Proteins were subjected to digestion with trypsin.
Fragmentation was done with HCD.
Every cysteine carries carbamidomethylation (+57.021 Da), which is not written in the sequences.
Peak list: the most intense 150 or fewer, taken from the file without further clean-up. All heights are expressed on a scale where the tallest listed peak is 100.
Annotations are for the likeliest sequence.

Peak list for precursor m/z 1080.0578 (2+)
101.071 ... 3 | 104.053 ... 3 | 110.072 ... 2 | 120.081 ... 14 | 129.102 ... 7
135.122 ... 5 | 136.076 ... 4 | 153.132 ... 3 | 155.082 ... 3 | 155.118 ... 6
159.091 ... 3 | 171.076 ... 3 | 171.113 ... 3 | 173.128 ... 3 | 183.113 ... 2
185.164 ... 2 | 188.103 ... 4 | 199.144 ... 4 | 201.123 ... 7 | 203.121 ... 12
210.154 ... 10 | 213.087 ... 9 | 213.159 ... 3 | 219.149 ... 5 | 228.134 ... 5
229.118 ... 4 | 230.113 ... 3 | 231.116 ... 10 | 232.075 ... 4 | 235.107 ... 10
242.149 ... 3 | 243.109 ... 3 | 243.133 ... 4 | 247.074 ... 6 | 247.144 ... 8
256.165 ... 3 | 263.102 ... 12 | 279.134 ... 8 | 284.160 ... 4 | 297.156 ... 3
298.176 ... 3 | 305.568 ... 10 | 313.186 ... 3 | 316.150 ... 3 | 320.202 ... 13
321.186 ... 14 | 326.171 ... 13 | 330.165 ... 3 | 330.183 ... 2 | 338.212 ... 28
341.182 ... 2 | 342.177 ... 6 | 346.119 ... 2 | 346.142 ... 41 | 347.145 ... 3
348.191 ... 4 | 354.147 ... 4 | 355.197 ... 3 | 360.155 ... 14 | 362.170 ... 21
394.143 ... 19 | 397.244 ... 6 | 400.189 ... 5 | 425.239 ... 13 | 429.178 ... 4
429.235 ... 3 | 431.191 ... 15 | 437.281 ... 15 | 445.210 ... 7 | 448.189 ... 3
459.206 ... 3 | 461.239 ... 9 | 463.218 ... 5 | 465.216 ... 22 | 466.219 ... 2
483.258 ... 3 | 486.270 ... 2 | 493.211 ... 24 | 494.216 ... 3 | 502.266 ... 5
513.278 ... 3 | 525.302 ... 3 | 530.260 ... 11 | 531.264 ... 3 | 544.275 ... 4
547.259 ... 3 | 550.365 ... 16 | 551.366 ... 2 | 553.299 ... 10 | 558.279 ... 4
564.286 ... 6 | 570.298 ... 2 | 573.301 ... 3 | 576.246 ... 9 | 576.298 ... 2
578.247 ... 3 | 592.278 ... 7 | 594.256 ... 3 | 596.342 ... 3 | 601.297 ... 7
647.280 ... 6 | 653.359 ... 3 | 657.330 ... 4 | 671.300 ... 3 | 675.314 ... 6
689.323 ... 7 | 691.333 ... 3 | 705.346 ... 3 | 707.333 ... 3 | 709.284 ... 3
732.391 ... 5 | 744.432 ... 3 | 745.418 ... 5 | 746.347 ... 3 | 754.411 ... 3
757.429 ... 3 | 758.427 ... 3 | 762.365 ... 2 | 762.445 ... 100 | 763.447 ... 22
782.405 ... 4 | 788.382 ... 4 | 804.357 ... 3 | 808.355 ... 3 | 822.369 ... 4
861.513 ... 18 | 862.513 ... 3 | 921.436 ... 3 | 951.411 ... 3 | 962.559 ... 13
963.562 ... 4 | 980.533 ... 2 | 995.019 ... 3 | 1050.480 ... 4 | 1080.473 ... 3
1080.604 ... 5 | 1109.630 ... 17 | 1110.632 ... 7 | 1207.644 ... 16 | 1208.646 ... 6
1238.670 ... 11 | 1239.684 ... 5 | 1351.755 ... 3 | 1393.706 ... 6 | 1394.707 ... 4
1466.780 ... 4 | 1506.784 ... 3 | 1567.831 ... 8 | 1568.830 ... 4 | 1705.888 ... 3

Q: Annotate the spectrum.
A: 153.132 y1 +K(+6.02); 210.154 y2 +G; 338.212 y3 +Q; 437.281 y4 +V; 550.365 y5 +L; 762.445 y7 +PD; 861.513 y8 +V; 962.559 y9 +T; 1109.630 y10 +F; 1238.670 y11 +E; 1351.755 y12 +L; 1466.780 y13 +D; 1567.831 y14 +T; 231.116 b2 +VM; 346.142 b3 +D; 493.211 b4 +F; 592.278 b5 +V; 808.355 b7 +TD; 921.436 b8 +L; 1050.480 b9 +E; 135.122 y1-H2O; 320.202 y3-H2O; 321.186 y3-NH3; 744.432 y7-H2O; 745.418 y7-NH3; 675.314 b6-H2O; 203.121 a2; 465.216 a4; 564.286 a5; 173.128 VT-CO internal; 183.113 VT-H2O internal; 185.164 LV-CO internal; 201.123 VT internal; 213.087 PD internal; 213.159 LV internal; 219.149 FV-CO internal; 228.134 VQ internal; 229.118 DL internal; 235.107 DF-CO internal; 243.133 LE internal; 247.074 MD internal; 247.144 FV internal; 263.102 DF internal; 298.176 TVP internal; 316.150 VTD internal; 326.171 PDL internal; 330.165 TDL internal; 330.183 FVT-H2O internal; 348.191 FVT internal; 362.170 DFV internal; 394.143 MDF internal; 425.239 VPDL internal; 429.235 VTDL internal; 459.206 TDLE internal; 463.218 DFVT internal; 553.299 PDLVQ internal; 101.071 imm. Q; 104.053 imm. M; 120.081 imm. F; 347.145 b3 13C; 466.219 a4 13C; 494.216 b4 13C; 551.366 y5 13C; 763.447 y7 13C; 862.513 y8 13C; 963.562 y9 13C; 1110.632 y10 13C; 1239.684 y11 13C; 1568.830 y14 13C

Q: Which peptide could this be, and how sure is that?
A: VMDFVTDLEFTVPDLVQGK(+6.02), confident

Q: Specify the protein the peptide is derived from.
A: Titin (Ttn, A2ASS6), residues 15326 to 15344.

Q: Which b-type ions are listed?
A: b2, b3, b4, b5, b7, b8 and b9.